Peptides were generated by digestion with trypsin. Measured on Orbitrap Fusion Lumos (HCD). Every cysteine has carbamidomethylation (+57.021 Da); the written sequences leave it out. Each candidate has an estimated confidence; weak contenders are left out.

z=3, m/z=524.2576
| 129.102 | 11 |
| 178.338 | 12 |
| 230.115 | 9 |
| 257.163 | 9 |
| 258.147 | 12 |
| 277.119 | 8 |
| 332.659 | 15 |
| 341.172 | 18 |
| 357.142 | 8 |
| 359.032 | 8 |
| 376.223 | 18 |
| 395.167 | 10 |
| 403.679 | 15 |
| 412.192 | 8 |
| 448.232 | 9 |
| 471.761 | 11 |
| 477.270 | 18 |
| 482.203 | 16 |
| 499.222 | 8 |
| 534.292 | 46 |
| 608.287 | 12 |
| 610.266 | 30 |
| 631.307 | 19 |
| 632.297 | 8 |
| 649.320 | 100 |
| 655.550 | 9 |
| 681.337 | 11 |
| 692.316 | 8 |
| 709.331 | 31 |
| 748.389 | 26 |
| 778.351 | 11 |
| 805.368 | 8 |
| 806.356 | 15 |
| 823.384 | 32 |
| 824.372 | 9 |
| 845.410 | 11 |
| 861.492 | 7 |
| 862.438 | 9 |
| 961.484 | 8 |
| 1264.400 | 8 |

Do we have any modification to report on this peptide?
Yes, deamidation on N9.

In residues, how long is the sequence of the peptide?
The peptide has 14 residues.

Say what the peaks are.
376.223	y3
477.270	y4
534.292	y5
649.320	y6
748.389	y7
862.438	y8
482.203	b4
610.266	b5
709.331	b6
823.384	b7
412.192	b7^2+
129.102	y1-H2O
257.163	y2-H2O
258.147	y2-NH3
631.307	y6-H2O
632.297	y6-NH3
845.410	y8-NH3
805.368	b7-H2O
806.356	b7-NH3
403.679	b7-NH3^2+
681.337	a6
230.115	internal-TQ

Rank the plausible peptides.
TNEHQVNVN[Deamidated]GTTQK
Est. probability: 99%

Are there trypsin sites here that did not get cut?
Zero.

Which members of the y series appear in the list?
y3, y4, y5, y6, y7 and y8.